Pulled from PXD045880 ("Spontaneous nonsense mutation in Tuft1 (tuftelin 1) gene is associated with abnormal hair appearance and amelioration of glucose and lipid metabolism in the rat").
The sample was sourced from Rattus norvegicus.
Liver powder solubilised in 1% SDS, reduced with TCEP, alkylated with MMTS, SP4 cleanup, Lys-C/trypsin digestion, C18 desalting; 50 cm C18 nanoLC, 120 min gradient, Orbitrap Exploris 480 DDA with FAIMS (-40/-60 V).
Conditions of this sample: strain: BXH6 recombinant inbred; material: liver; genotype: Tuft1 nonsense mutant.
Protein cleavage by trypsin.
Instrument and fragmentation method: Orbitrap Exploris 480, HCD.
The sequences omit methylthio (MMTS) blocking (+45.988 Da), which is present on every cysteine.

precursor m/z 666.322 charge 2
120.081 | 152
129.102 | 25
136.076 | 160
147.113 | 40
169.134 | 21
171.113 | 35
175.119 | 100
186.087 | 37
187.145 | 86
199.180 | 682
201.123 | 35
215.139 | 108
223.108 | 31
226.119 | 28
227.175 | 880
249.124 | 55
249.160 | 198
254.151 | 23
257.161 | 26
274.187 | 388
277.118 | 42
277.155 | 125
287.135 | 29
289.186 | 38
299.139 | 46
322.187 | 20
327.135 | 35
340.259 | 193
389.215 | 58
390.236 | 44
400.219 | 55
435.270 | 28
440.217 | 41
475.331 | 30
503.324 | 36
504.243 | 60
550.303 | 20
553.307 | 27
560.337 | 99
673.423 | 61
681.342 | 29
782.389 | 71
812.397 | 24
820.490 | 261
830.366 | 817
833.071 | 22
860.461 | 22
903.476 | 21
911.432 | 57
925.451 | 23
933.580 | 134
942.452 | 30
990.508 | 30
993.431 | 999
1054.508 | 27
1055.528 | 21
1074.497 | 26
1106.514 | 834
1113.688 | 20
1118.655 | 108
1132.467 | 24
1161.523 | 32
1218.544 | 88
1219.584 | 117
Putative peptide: IGSYETMDLFR 90%
Matched intensity: 10%
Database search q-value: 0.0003
Observed mass: 1330.629 Da
Order not fixed by the main ion series: none
Labelled peaks:
immonium F: 120.081
immonium Y: 136.076
b2+: 171.113
y1+: 175.119
y2+: 322.187
y3+: 435.270
y4+: 550.303
y5+: 681.342
y6+: 782.389
y7+: 911.432
y8+: 1074.497
y9+: 1161.523
y10+: 1218.544
Probable second peptide in the scan: LLLYYYDDVR, charge 2, m/z 666.85; its peaks: b2+ 227.175, y2+ 274.187, b3+ 340.259, y3+ 389.215, b4+ 503.324, y4+ 504.243, y6+ 830.366, y7+ 993.431, y8+ 1106.514